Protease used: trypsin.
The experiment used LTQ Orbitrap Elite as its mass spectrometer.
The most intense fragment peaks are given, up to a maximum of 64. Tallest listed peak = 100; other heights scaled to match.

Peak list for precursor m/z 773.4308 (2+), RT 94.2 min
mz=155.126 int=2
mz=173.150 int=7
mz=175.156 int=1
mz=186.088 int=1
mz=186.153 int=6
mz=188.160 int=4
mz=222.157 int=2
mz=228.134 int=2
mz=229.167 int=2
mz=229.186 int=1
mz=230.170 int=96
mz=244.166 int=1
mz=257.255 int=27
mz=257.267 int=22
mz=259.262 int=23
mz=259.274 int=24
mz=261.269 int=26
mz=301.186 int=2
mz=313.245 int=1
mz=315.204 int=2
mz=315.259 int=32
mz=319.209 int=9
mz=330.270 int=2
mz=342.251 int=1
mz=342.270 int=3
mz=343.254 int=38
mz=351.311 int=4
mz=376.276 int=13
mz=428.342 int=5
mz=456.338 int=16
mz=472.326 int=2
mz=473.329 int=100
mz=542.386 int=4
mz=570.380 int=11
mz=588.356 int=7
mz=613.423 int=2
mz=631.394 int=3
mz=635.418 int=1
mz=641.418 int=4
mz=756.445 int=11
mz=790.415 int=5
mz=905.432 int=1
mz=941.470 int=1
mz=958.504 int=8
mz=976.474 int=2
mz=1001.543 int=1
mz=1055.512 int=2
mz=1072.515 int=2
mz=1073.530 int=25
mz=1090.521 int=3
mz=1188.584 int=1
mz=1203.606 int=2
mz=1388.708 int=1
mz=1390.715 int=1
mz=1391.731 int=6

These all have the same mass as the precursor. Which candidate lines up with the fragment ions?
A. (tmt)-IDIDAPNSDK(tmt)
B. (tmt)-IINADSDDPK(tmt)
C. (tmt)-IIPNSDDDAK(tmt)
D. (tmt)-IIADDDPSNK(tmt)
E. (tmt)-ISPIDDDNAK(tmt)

Pick B, (tmt)-IINADSDDPK(tmt). b and y ions matched to peaks: 3 for A, 14 for B, 5 for C, 5 for D and 3 for E.

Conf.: confident
Fragment assignments: 186.088: int NA, 228.134: int IN, 230.170: tag ion, 315.259: a1, 343.254: b1, 376.276: y1, 428.342: a2, 456.338: b2, 473.329: y2, 542.386: a3, 570.380: b3, 588.356: y3, 613.423: a4, 641.418: b4, 756.445: b5, 790.415: y5, 941.470: b7-NH3, 958.504: b7, 976.474: y7, 1055.512: b8-H2O, 1072.515: y8-H2O, 1073.530: b8, 1090.521: y8, 1203.606: y9